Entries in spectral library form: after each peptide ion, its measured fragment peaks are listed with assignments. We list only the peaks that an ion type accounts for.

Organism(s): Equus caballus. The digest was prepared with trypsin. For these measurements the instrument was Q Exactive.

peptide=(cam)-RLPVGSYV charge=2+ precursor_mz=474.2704
118.09:12 "y1"; 136.08:100 "imm(Y)"; 214.13:3 "b1";
281.15:5 "y2"; 299.22:4 "a2"; 327.21:10 "b2";
424.27:4 "b3"; 495.34:5 "a4"; 523.33:6 "b4";
580.36:12 "b5"; 639.39:15 "a6"; 649.38:16 "b6-H2O";
667.39:20 "b6"; 802.46:16 "a7"; 830.45:4 "b7"
Est. probability: 0.85